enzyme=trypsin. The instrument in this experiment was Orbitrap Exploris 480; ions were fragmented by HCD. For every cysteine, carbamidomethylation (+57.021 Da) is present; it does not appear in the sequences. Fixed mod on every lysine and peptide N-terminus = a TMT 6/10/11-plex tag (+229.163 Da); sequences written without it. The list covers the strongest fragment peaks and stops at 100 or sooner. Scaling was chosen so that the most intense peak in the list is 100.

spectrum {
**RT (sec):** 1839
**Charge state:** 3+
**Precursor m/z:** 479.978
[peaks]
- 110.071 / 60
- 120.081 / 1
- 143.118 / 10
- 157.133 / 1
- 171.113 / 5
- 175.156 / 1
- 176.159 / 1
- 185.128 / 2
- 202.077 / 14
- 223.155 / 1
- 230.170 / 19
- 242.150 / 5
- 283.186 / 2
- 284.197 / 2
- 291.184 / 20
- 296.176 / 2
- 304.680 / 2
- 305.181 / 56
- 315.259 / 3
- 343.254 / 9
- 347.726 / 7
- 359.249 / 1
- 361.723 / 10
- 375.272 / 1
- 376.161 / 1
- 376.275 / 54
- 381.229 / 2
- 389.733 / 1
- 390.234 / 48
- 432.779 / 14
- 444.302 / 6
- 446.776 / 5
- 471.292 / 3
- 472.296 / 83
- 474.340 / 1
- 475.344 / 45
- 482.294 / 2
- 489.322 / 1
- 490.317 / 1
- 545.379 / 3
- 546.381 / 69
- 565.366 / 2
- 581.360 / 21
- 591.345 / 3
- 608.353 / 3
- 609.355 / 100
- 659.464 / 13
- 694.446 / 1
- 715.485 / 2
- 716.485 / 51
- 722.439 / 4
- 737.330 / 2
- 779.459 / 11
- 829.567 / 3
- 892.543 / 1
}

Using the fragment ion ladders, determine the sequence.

Precursor record: m/z 479.978 | charge 3+ | neutral mass 1436.912 Da.

y-ion series, C-terminus onward, starting at 19.018 (water plus a proton):
y1 376.275: +357.257 = K(+229.16)
y2 475.344: +99.069 = V
y3 546.381: +71.037 = A
y4 659.464: +113.083 = L/I
y5 716.485: +57.021 = G
y6 829.567: +113.082 = L/I
Delta mass, final y ion to intact peptide (MH+): 608.35 = a gap (residues unknown)

b ladder as read from the N-terminus, with a proton (1.007) as the base:
b1 343.254: +342.247 = L/I with the terminal +229.16
b2 472.296: +129.042 = E
b3 609.355: +137.059 = H
b4 722.439: +113.084 = L/I
b5 779.459: +57.020 = G
b6 892.543: +113.084 = L/I
The gap from the last b ion to the whole peptide (MH+, less water) is 527.37, which corresponds to a gap (residues unknown)

The peptide that matches is LEHIGIAVK, with a calculated mass of 1436.912 Da. The mass differences alone cannot distinguish L from I.

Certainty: secure
Explained peaks: 376.28 y1, 475.34 y2, 546.38 y3, 659.46 y4, 716.49 y5, 829.57 y6, 343.25 b1, 472.30 b2, 609.36 b3, 305.18 b3 2+, 722.44 b4, 361.72 b4 2+, 779.46 b5, 390.23 b5 2+, 892.54 b6, 446.78 b6 2+, 482.29 b7 2+, 359.25 y1-NH3, 591.35 b3-H2O, 296.18 b3-H2O 2+, 381.23 b5-H2O 2+, 315.26 a1, 444.30 a2, 581.36 a3, 694.45 a4, 143.12 int(IG-CO), 157.13 int(IA-CO), 171.11 int(IG), 185.13 int(IA), 242.15 int(GIA), 284.20 int(IGI), 110.07 H immonium, 230.17 tag ion